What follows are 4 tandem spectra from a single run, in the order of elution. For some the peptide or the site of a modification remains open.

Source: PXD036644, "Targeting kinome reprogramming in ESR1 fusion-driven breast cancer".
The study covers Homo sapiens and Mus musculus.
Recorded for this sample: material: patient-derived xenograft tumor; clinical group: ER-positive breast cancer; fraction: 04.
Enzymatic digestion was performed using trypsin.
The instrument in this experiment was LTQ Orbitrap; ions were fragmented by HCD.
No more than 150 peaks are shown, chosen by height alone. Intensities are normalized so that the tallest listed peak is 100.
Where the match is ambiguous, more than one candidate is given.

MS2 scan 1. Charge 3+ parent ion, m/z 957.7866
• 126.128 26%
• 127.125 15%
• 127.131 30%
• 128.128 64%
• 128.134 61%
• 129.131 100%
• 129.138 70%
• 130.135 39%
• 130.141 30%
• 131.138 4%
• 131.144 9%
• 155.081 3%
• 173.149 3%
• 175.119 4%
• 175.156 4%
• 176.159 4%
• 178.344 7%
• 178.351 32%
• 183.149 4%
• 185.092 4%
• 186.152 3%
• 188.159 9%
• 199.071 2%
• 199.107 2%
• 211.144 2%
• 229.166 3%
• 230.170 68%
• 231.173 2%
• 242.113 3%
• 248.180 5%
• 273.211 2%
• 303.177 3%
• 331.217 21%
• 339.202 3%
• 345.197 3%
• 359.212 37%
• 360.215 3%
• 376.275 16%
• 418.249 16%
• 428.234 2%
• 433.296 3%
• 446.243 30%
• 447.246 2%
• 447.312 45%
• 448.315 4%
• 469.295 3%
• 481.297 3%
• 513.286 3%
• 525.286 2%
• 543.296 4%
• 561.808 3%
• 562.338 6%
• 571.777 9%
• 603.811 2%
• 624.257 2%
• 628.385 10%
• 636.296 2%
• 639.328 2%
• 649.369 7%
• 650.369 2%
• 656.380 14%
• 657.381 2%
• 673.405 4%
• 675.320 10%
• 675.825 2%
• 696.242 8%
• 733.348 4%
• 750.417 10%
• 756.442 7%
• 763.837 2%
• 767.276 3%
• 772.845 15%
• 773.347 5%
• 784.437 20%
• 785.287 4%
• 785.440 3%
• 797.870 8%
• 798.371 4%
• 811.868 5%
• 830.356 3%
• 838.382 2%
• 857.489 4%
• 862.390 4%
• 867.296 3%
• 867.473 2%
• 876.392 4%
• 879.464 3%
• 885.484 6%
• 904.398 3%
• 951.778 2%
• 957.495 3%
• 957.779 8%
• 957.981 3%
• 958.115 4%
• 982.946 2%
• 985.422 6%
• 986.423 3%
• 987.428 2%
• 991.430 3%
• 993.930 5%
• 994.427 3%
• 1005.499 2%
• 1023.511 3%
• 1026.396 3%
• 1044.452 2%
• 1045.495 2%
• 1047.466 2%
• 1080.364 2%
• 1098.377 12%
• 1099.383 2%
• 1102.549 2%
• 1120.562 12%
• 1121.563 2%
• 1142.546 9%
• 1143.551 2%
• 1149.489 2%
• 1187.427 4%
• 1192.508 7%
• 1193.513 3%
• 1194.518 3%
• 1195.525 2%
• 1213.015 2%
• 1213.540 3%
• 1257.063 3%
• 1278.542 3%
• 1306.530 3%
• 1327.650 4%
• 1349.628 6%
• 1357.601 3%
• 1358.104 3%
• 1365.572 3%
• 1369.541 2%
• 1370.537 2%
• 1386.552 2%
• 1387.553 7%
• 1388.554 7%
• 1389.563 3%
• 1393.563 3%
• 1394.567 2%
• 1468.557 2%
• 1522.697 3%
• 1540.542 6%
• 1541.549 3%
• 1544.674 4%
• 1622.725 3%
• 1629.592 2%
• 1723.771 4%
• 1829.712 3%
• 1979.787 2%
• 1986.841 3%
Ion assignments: 376.275 y1 +K(tmt), 447.312 y2 +A, 562.338 y3 +D, 649.369 y4 +S, 750.417 y5 +T, 879.464 y6 +E, 1023.511 y8 +GS, 1120.562 y9 +P, 733.348 y12 2+ +SEE, 1522.697 y13 +G, 830.356 y14 2+ +D(na), 1986.841 y17 +PTE, 993.930 y17 2+, 1044.452 y18 2+ +T, 1213.540 y21 2+ +PLQ, 1257.063 y22 2+ +S, 838.382 y22 3+, 359.212 b1 +(tmt)-E, 446.243 b2 +S, 543.296 b3 +P, 656.380 b4 +L, 784.437 b5 +Q, 885.484 b6 +T, 1349.628 b10, 1622.725 b13 +GSE, 1005.499 y8-H2O, 1102.549 y9-H2O, 985.422 y17-NH3 2+, 428.234 b2-H2O, 525.286 b3-H2O, 867.473 b6-H2O, 331.217 a1, 418.249 a2, 628.385 a4, 756.442 a5, 857.489 a6, 951.778 precursor-H2O 3+, 957.779 precursor 3+, 155.081 internal PG, 183.149 internal PL-CO, 185.092 internal SP, 199.107 internal TP, 211.144 internal PL, 242.113 internal PGS, 339.202 internal PLQ, 230.170 intact tag, 126.128 tag reporter, 127.125 tag reporter, 127.131 tag reporter, 128.128 tag reporter, 128.134 tag reporter, 129.131 tag reporter, 129.138 tag reporter, 130.135 tag reporter, 130.141 tag reporter, 131.138 tag reporter, 131.144 tag reporter, 231.173 intact tag M+1, 360.215 b1 M+1, 447.246 b2 M+1, 448.315 y2 M+1, 650.369 y4 M+1, 657.381 b4 M+1, 785.440 b5 M+1, 958.115 precursor 3+ M+1, 994.427 y17 2+ M+1, 1121.563 y9 M+1
Match: (tmt)-ESPLQTPTEDGSEEPGSETSDAK(tmt) plus a sodium ion in place of a proton (+21.982 Da), site not determined
How sure: 90%

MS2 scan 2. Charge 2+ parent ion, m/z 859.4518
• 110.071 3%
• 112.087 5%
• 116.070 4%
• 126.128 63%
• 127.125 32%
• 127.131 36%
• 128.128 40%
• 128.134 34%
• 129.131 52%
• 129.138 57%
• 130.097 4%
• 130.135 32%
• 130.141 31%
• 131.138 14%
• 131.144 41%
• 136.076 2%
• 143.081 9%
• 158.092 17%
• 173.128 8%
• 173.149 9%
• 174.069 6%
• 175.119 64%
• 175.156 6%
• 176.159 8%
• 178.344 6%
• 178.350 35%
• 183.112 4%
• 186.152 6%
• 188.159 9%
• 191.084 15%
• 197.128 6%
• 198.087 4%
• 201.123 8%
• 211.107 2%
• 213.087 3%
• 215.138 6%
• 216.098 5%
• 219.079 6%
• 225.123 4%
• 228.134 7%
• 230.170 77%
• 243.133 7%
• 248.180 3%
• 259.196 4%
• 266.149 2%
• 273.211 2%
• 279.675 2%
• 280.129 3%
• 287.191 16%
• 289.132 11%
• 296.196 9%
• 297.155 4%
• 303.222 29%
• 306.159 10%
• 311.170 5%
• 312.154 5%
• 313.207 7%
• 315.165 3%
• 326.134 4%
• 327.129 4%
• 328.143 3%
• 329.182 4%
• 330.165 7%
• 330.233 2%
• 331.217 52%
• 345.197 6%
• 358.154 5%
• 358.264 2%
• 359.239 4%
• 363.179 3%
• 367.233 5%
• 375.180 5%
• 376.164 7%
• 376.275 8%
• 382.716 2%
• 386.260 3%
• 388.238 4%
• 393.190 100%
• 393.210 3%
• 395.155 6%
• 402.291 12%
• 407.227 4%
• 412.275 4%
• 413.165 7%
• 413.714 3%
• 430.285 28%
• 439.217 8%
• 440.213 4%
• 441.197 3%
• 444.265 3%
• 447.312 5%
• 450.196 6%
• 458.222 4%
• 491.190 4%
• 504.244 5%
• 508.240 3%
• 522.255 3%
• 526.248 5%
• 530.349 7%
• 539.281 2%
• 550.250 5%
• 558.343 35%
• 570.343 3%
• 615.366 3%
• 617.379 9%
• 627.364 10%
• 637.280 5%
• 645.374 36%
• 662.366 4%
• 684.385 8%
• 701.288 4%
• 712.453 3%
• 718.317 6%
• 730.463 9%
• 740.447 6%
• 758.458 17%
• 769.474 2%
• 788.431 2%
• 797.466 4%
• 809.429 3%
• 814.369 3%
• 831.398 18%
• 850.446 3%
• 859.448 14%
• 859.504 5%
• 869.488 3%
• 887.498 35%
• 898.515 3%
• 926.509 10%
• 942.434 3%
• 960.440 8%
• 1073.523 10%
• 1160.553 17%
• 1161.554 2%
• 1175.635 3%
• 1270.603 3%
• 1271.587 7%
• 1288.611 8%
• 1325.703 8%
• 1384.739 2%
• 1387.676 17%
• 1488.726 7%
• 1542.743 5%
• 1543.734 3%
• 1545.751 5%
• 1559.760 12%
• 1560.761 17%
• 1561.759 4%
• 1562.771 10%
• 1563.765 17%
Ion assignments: 175.119 y1 +R, 306.159 y2 +M, 393.190 y3 +S, 718.317 y6 +D(-h2o)LD, 831.398 y7 +I, 960.440 y8 +E, 1073.523 y9 +L, 1160.553 y10 +S, 1288.611 y11 +Q, 1387.676 y12 +V, 331.217 b1 +(tmt)-T, 430.285 b2 +V, 558.343 b3 +Q, 645.374 b4 +S, 758.458 b5 +L, 887.498 b6 +E, 1325.703 b10, 158.092 y1-NH3, 289.132 y2-NH3, 375.180 y3-H2O, 376.164 y3-NH3, 491.190 y4-NH3, 701.288 y6-NH3, 814.369 y7-NH3, 942.434 y8-H2O, 1270.603 y11-H2O, 1271.587 y11-NH3, 412.275 b2-H2O, 627.364 b4-H2O, 740.447 b5-H2O, 869.488 b6-H2O, 303.222 a1, 402.291 a2, 530.349 a3, 617.379 a4, 730.463 a5, 859.504 a6, 850.446 precursor-H2O 2+, 859.448 precursor 2+, 173.128 internal SL-CO, 183.112 internal ID(-h2o)-CO, 191.084 internal SM-CO, 198.087 internal QS-H2O, 201.123 internal SL, 211.107 internal ID(-h2o), 215.138 internal LE-CO, 216.098 internal QS, 219.079 internal SM, 225.123 internal LE-H2O, 228.134 internal VQ, 243.133 internal LE, 297.155 internal VQS-H2O, 311.170 internal QSL-H2O, 312.154 internal SLE-H2O, 315.165 internal VQS, 326.134 internal D(-h2o)LD, 329.182 internal QSL, 330.165 internal SLE, 413.165 internal D(-h2o)LDS, 439.217 internal ID(-h2o)LD, 458.222 internal QSLE, 112.087 Imm-R-NH3, 230.170 intact tag, 126.128 tag reporter, 127.125 tag reporter, 127.131 tag reporter, 128.128 tag reporter, 128.134 tag reporter, 129.131 tag reporter, 129.138 tag reporter, 130.135 tag reporter, 130.141 tag reporter, 131.138 tag reporter, 131.144 tag reporter, 1161.554 y10 M+1
Match: (tmt)-TVQSLEID(-h2o)LDSMR
How sure: 75%
Other candidates: (tmt)-TVQSLEIDLD(-h2o)SMR 10%
Too few site-determining ions to place the modification firmly.

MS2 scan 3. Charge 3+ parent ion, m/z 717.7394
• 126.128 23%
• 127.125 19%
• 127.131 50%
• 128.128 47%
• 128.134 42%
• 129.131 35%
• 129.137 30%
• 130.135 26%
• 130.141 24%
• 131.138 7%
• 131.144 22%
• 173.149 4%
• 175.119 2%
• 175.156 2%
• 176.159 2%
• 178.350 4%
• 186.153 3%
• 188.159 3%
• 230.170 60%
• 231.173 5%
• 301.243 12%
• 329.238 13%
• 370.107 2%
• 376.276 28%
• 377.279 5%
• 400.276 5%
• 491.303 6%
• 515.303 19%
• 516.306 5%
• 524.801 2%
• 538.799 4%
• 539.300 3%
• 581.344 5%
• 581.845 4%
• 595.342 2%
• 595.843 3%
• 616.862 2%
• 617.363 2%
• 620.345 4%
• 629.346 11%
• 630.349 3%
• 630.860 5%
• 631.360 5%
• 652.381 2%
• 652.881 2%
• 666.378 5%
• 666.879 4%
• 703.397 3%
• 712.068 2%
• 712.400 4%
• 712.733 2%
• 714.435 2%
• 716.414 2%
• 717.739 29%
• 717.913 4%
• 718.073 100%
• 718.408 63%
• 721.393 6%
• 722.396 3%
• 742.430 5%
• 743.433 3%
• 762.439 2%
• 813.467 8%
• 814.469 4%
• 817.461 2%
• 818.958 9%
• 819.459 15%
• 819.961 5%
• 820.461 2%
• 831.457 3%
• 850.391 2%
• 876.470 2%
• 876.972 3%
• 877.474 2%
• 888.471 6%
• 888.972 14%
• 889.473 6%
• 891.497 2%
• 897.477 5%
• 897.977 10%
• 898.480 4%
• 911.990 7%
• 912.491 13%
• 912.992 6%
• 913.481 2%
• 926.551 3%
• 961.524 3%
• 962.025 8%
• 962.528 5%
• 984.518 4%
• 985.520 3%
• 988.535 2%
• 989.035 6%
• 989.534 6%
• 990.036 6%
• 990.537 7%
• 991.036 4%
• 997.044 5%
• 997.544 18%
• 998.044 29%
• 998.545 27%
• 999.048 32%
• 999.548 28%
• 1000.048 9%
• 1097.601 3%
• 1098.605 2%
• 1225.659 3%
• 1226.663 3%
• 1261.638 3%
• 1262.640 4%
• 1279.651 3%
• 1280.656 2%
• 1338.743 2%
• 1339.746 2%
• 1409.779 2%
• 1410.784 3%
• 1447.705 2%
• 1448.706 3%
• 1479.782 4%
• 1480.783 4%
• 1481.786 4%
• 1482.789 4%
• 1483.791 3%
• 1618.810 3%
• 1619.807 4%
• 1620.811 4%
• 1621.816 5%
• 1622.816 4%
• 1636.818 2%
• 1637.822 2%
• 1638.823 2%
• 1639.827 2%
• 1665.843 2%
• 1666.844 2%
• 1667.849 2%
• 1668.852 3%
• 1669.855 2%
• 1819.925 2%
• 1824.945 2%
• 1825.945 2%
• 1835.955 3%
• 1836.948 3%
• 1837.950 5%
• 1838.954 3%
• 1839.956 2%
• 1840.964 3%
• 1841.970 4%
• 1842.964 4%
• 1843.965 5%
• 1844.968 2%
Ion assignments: no ion series assigned
Match: no peptide assigned

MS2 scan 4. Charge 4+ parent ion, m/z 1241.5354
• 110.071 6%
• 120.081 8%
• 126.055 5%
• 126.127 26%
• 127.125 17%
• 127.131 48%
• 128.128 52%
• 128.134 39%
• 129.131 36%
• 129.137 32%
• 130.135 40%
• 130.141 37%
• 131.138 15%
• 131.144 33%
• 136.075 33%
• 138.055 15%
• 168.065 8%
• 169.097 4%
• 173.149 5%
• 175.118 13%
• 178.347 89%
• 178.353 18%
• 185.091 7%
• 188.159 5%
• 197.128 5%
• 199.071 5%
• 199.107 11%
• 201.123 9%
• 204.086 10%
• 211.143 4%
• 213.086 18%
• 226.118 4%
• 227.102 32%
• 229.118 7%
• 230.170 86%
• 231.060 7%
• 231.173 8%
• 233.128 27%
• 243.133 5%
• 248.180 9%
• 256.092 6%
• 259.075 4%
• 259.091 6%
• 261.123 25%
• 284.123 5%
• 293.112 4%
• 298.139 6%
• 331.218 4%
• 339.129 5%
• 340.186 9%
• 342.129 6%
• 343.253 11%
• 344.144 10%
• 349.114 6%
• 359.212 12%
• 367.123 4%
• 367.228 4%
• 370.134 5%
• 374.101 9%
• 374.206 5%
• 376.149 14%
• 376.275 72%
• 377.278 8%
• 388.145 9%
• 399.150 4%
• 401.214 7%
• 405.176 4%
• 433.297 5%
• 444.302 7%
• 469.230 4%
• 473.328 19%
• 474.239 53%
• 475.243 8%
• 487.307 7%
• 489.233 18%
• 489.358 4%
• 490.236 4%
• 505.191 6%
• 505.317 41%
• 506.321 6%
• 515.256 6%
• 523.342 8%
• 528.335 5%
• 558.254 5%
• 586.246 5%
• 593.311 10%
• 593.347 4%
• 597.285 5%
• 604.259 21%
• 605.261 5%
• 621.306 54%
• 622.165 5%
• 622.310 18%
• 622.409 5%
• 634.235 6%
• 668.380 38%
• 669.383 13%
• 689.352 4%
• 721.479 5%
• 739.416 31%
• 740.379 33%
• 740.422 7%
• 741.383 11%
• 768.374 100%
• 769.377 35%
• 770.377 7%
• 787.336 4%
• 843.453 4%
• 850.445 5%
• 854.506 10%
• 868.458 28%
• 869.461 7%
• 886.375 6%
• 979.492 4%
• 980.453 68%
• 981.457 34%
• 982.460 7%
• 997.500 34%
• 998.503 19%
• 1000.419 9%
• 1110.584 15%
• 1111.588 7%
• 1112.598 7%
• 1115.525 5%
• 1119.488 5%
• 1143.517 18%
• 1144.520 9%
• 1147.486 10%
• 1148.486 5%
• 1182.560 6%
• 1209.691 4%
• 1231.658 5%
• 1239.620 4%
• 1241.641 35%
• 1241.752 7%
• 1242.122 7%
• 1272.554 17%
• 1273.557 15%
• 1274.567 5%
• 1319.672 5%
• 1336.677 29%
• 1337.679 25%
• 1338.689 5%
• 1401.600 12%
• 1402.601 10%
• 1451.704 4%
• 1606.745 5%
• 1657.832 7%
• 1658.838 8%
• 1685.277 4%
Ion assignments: 376.275 y1 +K(tmt), 505.317 y2 +E, 668.380 y3 +Y, 739.416 y4 +A, 868.458 y5 +E, 997.500 y6 +E, 1110.584 y7 +I, 1239.620 y8 +E, 1336.677 y9 +P, 1451.704 y10 +D, 359.212 b1 +(tmt)-E, 474.239 b2 +D, 621.306 b3 +F, 768.374 b4 +F, 980.453 b6 +PD, 1143.517 b7 +Y, 1272.554 b8 +E, 1401.600 b9 +E, 487.307 y2-H2O, 850.445 y5-H2O, 979.492 y6-H2O, 331.218 a1, 593.311 a3, 740.379 a4, 1115.525 a7, 185.091 internal PD-CO, 199.107 internal PE-CO, 201.123 internal LS, 213.086 internal PD, 227.102 internal PE, 229.118 internal DL, 231.060 internal DD, 233.128 internal PY-CO, 243.133 internal EI, 259.091 internal EE, 261.123 internal PY, 293.112 internal YE, 340.186 internal PEI, 342.129 internal DPE, 344.144 internal LDD, 374.206 internal PYL, 376.149 internal PDY, 469.230 internal PEIE, 489.233 internal DPYL, 505.191 internal PDYE, 604.259 internal PYLDD, 634.235 internal PDYEE, 120.081 Imm-F, 136.075 Imm-Y, 230.170 intact tag, 126.127 tag reporter, 127.125 tag reporter, 127.131 tag reporter, 128.128 tag reporter, 128.134 tag reporter, 129.131 tag reporter, 129.137 tag reporter, 130.135 tag reporter, 130.141 tag reporter, 131.138 tag reporter, 131.144 tag reporter, 231.173 intact tag M+1, 377.278 y1 M+1, 475.243 b2 M+1, 490.236 internal DPYL M+1, 506.321 y2 M+1, 605.261 internal PYLDD M+1, 622.310 b3 M+1, 669.383 y3 M+1, 740.422 y4 M+1, 741.383 a4 M+1, 769.377 b4 M+1, 770.377 b4 M+2, 869.461 y5 M+1, 981.457 b6 M+1, 982.460 b6 M+2, 998.503 y6 M+1, 1111.588 y7 M+1, 1112.598 y7 M+2, 1144.520 b7 M+1, 1273.557 b8 M+1, 1274.567 b8 M+2, 1337.679 y9 M+1, 1338.689 y9 M+2, 1402.601 b9 M+1
Match: (tmt)-EDFFPDYEEN(deam)GTDLSGAGDPYLDDIDDEM(ox)DPEIEEAYEK(tmt)
How sure: 65%
Other candidates: (tmt)-EDFFPDYEENGTDLSGAGDPYLDDIDDEM(ox)DPEIEEAYEK(tmt) picked at isotope +1 20%; (tmt)-EDFFPDYEENGTDLSGAGDP(ox)YLDDIDDEMDPEIEEAYEK(tmt) picked at isotope +1 5%